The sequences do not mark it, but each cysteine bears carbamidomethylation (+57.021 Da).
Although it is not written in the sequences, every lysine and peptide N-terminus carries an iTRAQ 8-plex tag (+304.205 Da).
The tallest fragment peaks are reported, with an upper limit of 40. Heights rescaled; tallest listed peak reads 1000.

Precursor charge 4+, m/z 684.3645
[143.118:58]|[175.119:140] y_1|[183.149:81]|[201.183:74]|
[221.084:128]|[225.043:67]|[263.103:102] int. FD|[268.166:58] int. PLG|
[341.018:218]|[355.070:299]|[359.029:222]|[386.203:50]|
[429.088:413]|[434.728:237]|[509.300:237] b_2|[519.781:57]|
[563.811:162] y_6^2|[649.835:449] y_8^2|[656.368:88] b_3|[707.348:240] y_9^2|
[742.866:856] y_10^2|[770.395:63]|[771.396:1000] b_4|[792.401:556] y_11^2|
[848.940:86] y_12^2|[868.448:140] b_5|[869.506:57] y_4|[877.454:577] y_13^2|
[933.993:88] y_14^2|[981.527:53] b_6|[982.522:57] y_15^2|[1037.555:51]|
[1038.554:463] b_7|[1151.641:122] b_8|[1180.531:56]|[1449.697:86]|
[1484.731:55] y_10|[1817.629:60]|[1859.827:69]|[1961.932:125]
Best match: GFFDPLGLVADGDQEKFDR, 99%
PTMs: only the fixed ones
Elemental formula: C110[13C]14H188N30[15N]2O37
Precursor error: +2.4 ppm
Matched intensity: 70%

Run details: Source species: Phaeodactylum tricornutum. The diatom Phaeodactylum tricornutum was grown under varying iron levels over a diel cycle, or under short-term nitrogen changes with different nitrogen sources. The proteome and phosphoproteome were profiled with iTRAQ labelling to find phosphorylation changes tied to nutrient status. Recorded for this sample: material: cells; fraction: fraction 2. For these measurements the instrument was LTQ Orbitrap Velos.